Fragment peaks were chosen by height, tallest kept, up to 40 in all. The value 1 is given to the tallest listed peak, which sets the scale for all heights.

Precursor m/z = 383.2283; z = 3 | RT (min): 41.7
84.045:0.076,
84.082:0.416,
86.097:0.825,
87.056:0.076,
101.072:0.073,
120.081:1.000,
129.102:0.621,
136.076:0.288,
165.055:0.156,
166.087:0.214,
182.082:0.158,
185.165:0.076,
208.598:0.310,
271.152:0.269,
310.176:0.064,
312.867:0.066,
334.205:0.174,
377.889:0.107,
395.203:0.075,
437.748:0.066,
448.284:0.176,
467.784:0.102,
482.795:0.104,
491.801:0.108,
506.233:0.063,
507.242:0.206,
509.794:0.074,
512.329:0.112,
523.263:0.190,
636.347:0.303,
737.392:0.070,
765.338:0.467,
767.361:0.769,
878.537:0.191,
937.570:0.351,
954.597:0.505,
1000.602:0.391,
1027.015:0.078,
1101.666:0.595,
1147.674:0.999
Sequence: NRIKIRNSF - 0.99
Elemental formula: C50H86N18O13 | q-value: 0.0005 | Source protein: Rho GTPase-activating protein 5 (ARHGAP5, Q13017) | Taxon: Homo sapiens
Annotated peaks: 84.08 immonium K-17; 86.10 immonium L/I; 87.06 a(1); 120.08 immonium F; 166.09 y(1); 271.15 b(2); 448.28 b(7)^2+; 482.80 b(8)-18^2+; 491.80 b(8)^2+; 506.23 y(4)-17; 512.33 b(4); 523.26 y(4); 636.35 y(5); 878.54 b(7)-17; 1147.67 precursor

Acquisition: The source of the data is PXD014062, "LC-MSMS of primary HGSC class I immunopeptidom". Organism of origin: Homo sapiens. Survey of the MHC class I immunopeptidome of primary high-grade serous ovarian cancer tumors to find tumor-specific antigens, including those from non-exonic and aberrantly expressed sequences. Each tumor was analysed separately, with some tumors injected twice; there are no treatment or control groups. Sample details: material: ovarian tumor tissue; clinical group: high-grade serous ovarian carcinoma; extract: MHC class I immunoprecipitated peptides (W6/32). Enzyme: none (no digestion step). The mass spectrometer was Q Exactive HF.